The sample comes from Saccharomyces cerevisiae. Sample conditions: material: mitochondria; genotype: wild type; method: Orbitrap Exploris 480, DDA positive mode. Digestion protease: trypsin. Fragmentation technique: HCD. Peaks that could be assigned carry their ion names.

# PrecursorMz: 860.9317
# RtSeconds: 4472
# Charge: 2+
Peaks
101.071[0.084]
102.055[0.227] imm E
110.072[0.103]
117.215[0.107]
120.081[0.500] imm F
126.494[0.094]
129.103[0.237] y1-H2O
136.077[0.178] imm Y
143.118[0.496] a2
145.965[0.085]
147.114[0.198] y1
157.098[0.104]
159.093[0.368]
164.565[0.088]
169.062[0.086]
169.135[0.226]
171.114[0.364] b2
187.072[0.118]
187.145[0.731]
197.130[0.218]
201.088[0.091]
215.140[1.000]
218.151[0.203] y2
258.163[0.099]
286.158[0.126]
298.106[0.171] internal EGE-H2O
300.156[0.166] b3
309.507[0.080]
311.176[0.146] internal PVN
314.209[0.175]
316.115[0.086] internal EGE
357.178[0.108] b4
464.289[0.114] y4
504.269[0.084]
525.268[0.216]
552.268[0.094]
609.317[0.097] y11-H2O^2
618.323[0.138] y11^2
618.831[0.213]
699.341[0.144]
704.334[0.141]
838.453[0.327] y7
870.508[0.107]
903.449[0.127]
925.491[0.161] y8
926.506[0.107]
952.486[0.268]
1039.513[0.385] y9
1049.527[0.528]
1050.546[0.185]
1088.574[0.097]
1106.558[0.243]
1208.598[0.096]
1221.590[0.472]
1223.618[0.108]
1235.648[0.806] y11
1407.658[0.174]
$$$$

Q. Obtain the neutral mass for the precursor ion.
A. Neutral mass = 2 × (m/z − 1.00728) = 1719.849 Da.

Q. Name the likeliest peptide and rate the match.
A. {"AVEGEPVNSPNYFVAK": "firm"}

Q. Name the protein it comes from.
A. Cytochrome b-c1 complex subunit 1, mitochondrial (COR1, P07256), residues 264 to 279.

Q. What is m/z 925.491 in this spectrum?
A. Assignment for m/z 925.491: y8, i.e. the last 8 residues (SPNYFVAK), charge 1+.

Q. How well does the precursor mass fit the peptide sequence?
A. Theory gives m/z 860.9307; the error is then +1.2 ppm.